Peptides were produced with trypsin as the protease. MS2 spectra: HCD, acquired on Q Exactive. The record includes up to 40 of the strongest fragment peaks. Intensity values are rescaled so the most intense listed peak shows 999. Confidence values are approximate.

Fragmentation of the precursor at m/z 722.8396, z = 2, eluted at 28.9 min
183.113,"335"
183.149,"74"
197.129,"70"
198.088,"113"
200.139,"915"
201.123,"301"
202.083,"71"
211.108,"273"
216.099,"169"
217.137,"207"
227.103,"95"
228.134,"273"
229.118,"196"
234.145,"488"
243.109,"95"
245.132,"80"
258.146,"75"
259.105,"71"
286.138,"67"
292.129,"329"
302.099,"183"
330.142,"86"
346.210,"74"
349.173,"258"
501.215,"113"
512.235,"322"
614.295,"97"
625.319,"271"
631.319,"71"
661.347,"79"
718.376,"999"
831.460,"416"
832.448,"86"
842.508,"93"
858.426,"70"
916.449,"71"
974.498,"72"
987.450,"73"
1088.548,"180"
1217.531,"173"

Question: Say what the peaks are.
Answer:
234.15: y2
349.17: y3
512.24: y4
625.32: y5
916.45: y7
1217.53: y10
228.13: b2
211.11: b2-NH3
200.14: a2
286.14: LDG internal
302.10: DGE internal

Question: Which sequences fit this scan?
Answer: NLDGEYQLYDSK
Match confidence: 0.90

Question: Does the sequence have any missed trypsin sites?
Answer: No missed sites.

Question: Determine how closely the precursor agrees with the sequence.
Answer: The theoretical value, m/z 722.8332, yields a relative error of +8.9 ppm.